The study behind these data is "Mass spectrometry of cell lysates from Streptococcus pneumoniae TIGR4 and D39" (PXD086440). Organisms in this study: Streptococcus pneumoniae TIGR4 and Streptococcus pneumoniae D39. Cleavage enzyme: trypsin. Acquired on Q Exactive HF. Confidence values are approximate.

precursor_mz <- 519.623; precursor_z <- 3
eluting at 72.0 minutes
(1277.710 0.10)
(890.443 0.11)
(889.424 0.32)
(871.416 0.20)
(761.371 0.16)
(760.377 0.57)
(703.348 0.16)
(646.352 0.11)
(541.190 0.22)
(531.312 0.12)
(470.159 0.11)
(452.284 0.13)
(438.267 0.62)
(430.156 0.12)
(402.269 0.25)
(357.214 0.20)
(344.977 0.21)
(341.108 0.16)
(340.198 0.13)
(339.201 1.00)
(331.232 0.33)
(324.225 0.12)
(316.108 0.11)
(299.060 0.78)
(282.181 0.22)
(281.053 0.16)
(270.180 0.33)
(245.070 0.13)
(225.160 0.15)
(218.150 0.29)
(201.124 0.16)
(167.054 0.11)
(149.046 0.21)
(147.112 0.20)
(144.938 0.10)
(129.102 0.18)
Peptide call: IGVISVVEGGDEALAK, 0.99
Bonds covered: 8 of 15
From protein: Elongation factor Ts (tsf, Q04HW4)
Protein positions: 163-178
Protein's organism: Streptococcus pneumoniae
Order not shown by the fragments: I1-V3, I4-V7, G9-D11
Marked peaks: 129.102 (y(1)-18); 147.112 (y(1)); 201.124 (y(2)-17); 218.150 (y(2)); 270.180 (b(3)); 331.232 (y(3)); 357.214 (internal GVIS); 402.269 (y(4)); 452.284 (b(5)-18); 531.312 (y(5)); 760.377 (y(8)); 871.416 (y(9)-18); 889.424 (y(9))